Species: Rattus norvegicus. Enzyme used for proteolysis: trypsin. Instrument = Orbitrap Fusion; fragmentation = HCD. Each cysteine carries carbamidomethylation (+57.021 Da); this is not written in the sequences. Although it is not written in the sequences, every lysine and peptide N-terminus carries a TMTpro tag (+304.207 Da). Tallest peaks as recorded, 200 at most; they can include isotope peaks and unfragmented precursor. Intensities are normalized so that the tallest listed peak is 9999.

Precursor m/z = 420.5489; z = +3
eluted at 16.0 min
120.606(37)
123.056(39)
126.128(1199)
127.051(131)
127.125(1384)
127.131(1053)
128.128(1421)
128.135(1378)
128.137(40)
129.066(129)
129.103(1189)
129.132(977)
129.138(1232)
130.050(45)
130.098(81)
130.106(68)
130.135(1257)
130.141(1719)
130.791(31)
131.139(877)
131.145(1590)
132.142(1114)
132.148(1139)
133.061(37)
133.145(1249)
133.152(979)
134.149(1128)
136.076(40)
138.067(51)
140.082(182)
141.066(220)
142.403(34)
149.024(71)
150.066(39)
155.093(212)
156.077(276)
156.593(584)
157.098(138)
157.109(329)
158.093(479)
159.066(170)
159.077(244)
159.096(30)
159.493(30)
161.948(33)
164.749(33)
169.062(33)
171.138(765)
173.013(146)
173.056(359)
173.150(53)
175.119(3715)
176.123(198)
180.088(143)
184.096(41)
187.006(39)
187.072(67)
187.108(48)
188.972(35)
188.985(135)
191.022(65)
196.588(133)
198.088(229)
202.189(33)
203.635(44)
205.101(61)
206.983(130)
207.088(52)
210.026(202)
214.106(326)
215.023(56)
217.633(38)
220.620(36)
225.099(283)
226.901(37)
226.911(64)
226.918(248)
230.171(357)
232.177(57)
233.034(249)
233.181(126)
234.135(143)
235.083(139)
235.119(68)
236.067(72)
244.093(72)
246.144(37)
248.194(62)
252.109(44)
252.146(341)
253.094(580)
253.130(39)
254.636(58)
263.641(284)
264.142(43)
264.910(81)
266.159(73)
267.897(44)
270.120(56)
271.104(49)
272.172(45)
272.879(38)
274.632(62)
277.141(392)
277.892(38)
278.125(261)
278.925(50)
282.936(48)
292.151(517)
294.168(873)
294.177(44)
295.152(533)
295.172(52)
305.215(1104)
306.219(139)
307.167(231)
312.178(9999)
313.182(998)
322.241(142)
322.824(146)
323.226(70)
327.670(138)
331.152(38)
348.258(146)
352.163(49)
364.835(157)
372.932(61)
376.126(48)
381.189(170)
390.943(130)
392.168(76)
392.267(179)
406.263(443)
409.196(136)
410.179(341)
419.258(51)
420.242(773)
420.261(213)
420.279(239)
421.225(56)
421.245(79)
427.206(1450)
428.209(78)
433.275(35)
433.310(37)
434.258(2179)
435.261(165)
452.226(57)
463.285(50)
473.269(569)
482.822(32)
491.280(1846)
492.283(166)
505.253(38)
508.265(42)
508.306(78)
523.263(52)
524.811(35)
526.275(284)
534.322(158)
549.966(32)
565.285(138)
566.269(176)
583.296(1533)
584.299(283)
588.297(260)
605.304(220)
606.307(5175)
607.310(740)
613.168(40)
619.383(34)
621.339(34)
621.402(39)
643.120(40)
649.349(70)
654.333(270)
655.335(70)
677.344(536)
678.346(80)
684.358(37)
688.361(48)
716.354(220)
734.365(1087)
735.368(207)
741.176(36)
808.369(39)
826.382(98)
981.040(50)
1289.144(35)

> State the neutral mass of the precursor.
1258.625 Da. Working: subtract the proton mass 1.00728 from the m/z, then multiply by 3.

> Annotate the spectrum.
175.119,y1 +R
312.178,y2 +H
156.593,y2²⁺
427.206,y3 +D
214.106,y3²⁺
526.275,y4 +V
263.641,y4²⁺
583.296,y5 +G
292.151,y5²⁺
654.333,y6 +A
327.670,y6²⁺
826.382,y8 +GD
434.258,b1 +E
491.280,b2 +G
606.307,b3 +D
677.344,b4 +A
734.365,b5 +G
157.109,y1-H2O
158.093,y1-NH3
294.168,y2-H2O
295.152,y2-NH3
409.196,y3-H2O
410.179,y3-NH3
205.101,y3-H2O²⁺
508.265,y4-H2O
254.636,y4-H2O²⁺
565.285,y5-H2O
566.269,y5-NH3
808.369,y8-H2O
473.269,b2-H2O
588.297,b3-H2O
716.354,b5-H2O
406.263,a1
463.285,a2
649.349,a4
129.066,AG internal
129.103,GV-CO internal
157.098,GV internal
159.077,DA-CO internal
173.056,GD internal
187.072,DA internal
225.099,DH-CO internal
244.093,GDA internal
253.094,DH internal
352.163,VDH internal
305.215,intact tag
126.128,tag reporter
127.125,tag reporter
127.131,tag reporter
128.128,tag reporter
128.135,tag reporter
128.137,tag reporter
129.132,tag reporter
129.138,tag reporter
130.135,tag reporter
130.141,tag reporter
131.139,tag reporter
131.145,tag reporter
132.142,tag reporter
132.148,tag reporter
133.145,tag reporter
133.152,tag reporter
134.149,tag reporter
159.096,y1-NH3+i
176.123,y1+i
264.142,y4²⁺+i
295.172,y2-H2O+i
306.219,intact tag+i
313.182,y2+i
428.209,y3+i
435.261,b1+i
492.283,b2+i
584.299,y5+i
607.310,b3+i
655.335,y6+i
678.346,b4+i
735.368,b5+i

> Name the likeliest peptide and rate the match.
EGDAGVDHR
Match confidence: secure, 99%

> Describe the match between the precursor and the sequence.
Taking 420.5482 as the calculated m/z, the error equals +1.7 ppm.